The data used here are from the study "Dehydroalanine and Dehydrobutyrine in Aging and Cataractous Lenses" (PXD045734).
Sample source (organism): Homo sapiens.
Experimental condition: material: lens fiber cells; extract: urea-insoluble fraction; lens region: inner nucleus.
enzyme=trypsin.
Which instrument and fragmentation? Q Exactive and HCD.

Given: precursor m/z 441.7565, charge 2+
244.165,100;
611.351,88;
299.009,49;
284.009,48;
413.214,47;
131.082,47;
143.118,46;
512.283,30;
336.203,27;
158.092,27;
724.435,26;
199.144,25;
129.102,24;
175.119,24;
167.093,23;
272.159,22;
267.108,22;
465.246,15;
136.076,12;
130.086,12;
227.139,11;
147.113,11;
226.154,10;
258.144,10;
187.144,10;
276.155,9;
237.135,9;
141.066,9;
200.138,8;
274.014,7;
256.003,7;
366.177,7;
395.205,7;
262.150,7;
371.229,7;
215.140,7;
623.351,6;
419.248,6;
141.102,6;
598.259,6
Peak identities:
147.11	y1
276.16	y2
413.21	y3
512.28	y4
611.35	y5
724.44	y6
272.16	b2
371.23	b3
129.10	y1-H2O
130.09	y1-NH3
258.14	y2-H2O
395.21	y3-H2O
131.08	a1
244.17	a2
199.14	VV internal
237.14	VH internal
267.11	HE internal
336.20	VVH internal
366.18	VHE internal
465.25	VVHE internal
Matches:
1. [+57.0215]-TLVVHEK - 80%
2. anything else - 20%